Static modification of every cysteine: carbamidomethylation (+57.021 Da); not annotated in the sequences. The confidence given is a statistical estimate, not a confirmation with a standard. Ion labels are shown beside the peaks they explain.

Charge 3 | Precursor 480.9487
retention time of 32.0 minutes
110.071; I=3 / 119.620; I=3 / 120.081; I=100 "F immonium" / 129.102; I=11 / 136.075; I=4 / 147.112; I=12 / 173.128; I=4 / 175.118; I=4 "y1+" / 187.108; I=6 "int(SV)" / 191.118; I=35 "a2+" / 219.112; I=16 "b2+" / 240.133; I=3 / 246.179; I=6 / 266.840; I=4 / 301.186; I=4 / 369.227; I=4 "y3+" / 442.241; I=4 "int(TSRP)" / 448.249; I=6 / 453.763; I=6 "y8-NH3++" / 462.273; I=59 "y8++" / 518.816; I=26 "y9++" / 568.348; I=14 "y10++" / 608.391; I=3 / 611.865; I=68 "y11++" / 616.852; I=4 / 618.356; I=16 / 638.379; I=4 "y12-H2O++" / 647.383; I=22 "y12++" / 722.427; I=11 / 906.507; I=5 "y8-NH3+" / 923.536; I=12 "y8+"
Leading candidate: FASVIPLTSRPPR
ID confidence: secure, 99%
PTMs: none
Theoretical neutral mass: 1439.8249 Da
Share of listed intensity explained: 80%
Cleavages seen: 7 of 12
Source protein: MAGUK p55 subfamily member 6 (NEZAVI_LOCUS2783, A0A9P0E8D9)

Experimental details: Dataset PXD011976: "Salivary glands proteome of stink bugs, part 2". The sample is from Nezara viridula. Sample conditions: material: salivary glands; sex and stage: mature female; extract: soluble protein extract, trypsin digest. The protease here was trypsin. MS used: Q Exactive Plus.